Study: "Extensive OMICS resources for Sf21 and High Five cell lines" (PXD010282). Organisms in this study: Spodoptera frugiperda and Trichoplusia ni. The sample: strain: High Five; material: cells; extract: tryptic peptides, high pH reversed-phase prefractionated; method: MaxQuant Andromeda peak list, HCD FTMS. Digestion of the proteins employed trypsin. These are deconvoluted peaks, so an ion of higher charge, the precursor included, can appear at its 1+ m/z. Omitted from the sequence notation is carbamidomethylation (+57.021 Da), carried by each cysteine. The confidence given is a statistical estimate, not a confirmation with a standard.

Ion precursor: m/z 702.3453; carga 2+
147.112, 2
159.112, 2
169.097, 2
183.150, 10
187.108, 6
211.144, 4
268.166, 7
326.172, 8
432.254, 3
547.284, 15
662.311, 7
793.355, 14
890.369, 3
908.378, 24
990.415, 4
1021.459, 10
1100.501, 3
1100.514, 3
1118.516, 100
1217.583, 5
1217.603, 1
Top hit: VSVPIDMN[+0.9840]DREK
Assignment confidence: high, 99%
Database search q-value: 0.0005
Protein: T-complex protein 1 subunit gamma (LOC113503333, A0A7E5WJN2)
Position in protein: 142-153
Protein's organism: Trichoplusia ni
Measured neutral mass: 1402.676 Da
Residues the ladder does not order: V1-S2, R10-E11
Annotated peaks: y(1) (147.11), a(2) (159.11), b(2)-H2O (169.10), int. PI-CO (183.15), b(2) (187.11), int. PI (211.14), b(3)-H2O (268.17), int. PID (326.17), y(3) (432.25), y(4) (547.28), y(5) (662.31), y(6) (793.36), y(7)-H2O (890.37), y(7) (908.38), y(8) (1021.46), y(9)-H2O (1100.50), y(9) (1118.52), y(10) (1217.58)